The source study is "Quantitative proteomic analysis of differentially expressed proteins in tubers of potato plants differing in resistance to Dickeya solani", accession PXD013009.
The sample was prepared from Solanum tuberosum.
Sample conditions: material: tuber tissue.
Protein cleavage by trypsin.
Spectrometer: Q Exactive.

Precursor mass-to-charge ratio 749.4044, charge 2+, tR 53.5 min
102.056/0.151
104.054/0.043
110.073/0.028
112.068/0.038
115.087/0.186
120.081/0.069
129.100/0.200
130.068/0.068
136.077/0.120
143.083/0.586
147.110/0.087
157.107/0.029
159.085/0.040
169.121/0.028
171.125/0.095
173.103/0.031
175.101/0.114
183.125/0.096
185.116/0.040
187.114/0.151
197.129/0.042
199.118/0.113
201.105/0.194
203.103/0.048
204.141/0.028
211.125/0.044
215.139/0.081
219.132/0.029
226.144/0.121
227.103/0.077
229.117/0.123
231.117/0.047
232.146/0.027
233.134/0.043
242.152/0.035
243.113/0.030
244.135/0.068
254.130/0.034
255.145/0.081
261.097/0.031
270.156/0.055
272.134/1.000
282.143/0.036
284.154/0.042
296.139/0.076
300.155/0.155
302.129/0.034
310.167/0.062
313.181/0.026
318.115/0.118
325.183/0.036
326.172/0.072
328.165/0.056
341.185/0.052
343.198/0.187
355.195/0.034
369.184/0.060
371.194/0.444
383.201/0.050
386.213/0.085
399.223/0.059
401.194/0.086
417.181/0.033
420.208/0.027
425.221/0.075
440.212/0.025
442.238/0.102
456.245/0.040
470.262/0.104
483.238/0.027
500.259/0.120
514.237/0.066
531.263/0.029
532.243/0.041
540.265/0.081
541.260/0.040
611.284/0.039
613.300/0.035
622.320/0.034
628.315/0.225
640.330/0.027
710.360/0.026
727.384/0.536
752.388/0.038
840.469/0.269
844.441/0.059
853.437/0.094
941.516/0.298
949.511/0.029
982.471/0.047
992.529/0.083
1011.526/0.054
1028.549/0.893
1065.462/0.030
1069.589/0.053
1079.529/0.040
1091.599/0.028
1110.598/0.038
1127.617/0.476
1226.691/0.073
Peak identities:
y3+ +NPR	386.21
y4+ +N	500.26
y5+ +Q	628.32
y6+ +V	727.38
y7+ +I	840.47
y8+ +T	941.52
y9+ +S	1028.55
y10+ +V	1127.62
y11+ +V	1226.69
b2+ +AA	143.08
b4+ +EV	371.19
b5+ +V	470.26
y1-H2O+	157.11
y2-NH3+	255.15
y3-NH3+	369.18
y4-NH3+	483.24
y5-NH3+	611.28
y6-NH3+	710.36
y9-NH3+	1011.53
y10-NH3+	1110.60
b7-H2O+	640.33
a2+	115.09
a4+	343.20
internal TI-H2O	197.13
internal TI	215.14
internal EV	229.12
internal AEV-H2O	282.14
internal AEV	300.16
internal AEVV	399.22
E immonium	102.06
Match: AAEVVSTIVQNNPR - very strong
Molecular formula: C63H108N20O22 | Monoisotopic mass: 1496.7947 Da | Precursor error: -0.3 ppm | Explained intensity: 52% | Precursor neutral mass: 1496.794 Da | Residues whose order the peaks leave open: N12-R14